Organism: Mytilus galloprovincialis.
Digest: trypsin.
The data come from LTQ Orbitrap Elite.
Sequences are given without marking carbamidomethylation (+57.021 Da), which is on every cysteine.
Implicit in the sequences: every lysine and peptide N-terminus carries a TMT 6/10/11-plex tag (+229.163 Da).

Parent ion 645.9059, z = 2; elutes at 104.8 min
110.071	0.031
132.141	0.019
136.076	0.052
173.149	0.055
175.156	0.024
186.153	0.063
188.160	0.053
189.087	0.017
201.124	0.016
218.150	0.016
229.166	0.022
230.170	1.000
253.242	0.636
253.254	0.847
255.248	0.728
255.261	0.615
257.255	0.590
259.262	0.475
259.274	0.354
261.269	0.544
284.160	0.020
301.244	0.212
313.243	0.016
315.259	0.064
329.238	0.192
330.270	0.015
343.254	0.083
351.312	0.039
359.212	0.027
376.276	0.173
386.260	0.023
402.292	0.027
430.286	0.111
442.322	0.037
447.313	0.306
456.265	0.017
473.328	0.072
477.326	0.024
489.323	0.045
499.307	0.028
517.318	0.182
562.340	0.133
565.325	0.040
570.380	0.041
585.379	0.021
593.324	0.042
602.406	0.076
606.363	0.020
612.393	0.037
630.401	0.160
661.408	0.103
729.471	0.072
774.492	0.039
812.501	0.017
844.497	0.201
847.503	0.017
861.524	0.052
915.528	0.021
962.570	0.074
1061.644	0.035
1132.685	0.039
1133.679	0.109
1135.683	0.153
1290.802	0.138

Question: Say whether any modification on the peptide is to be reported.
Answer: No, none.

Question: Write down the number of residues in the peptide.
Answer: 8 residues long.

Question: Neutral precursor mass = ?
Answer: From (m/z − 1.00728) × 2 we get 1289.797 Da.

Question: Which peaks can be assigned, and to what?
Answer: 376.276 -> y1, 447.313 -> y2, 562.340 -> y3, 661.408 -> y4, 774.492 -> y5, 861.524 -> y6, 962.570 -> y7, 329.238 -> b1, 430.286 -> b2, 517.318 -> b3, 630.401 -> b4, 729.471 -> b5, 844.497 -> b6, 915.528 -> b7, 499.307 -> b3-18, 612.393 -> b4-18, 301.244 -> a1, 402.292 -> a2, 489.323 -> a3, 602.406 -> a4, 1290.802 -> precursor, 230.170 -> intact tag

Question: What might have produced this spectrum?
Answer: VTSLVDAK
How sure: 99%

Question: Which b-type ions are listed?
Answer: b1, b2, b3, b4, b5, b6 and b7.